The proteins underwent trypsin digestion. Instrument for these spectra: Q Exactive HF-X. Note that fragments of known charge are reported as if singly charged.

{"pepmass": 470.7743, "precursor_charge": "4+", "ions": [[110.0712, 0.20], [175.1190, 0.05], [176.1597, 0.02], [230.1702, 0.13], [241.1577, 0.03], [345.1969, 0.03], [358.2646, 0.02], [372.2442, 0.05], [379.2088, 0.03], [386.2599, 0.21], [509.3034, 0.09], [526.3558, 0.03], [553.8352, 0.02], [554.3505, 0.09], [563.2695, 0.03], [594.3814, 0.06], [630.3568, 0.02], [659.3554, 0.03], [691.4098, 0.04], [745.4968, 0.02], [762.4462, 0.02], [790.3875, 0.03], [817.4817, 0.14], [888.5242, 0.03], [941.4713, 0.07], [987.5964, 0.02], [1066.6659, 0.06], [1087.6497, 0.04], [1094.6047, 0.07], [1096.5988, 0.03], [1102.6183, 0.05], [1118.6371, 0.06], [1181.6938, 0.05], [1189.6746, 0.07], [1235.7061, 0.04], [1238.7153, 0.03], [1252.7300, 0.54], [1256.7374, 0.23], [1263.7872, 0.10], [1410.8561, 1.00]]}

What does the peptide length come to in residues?
13 residues in total.

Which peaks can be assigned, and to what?
mz,ion
110.07,imm(H)
175.12,y1
230.17,intact tag
358.26,a2
386.26,b2
526.36,a4
554.35,b4
691.41,b5
762.45,b6
888.52,y5
987.60,y6
1118.64,y7
1189.67,y8

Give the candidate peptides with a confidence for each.
[+229.1629]-GVPAHAMVVK[+229.1629]PC[+57.0215]R, confident, 99%

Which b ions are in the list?
b2, b4, b5 and b6.

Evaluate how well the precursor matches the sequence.
Computed m/z 470.7745, giving -0.5 ppm error.

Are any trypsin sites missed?
Zero missed sites.